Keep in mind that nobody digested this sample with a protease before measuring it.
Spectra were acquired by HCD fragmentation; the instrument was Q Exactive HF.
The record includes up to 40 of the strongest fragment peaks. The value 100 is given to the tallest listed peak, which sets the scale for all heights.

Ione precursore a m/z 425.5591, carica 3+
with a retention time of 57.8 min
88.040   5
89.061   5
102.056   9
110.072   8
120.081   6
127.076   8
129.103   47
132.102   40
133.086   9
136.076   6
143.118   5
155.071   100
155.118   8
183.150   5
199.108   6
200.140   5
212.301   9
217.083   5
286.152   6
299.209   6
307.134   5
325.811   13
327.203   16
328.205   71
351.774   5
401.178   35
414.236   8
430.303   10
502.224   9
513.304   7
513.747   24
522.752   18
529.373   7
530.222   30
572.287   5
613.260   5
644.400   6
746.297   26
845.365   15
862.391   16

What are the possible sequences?
REDETDVKAVL [0.99]

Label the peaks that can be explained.
132.102 = y1 | 430.303 = y4 | 529.373 = y5 | 644.400 = y6 | 286.152 = b2 | 401.178 = b3 | 530.222 = b4 | 746.297 = b6 | 845.365 = b7 | 522.752 = b9++ | 572.287 = b10++ | 613.260 = b5-H2O | 307.134 = b5-H2O++ | 513.747 = b9-H2O++ | 502.224 = a4 | 299.209 = int. VKA | 414.236 = int. DVKA | 88.040 = imm D | 102.056 = imm E

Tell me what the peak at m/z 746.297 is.
The ion b6 accounts for m/z 746.297: the first 6 residues (REDETD), charge 1+.

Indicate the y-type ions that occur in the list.
y1, y4, y5 and y6.

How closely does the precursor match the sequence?
The theoretical value, m/z 425.5577, yields a relative error of +3.2 ppm.

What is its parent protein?
Serine/threonine-protein kinase ATR (ATR, Q13535), residues 796 to 806.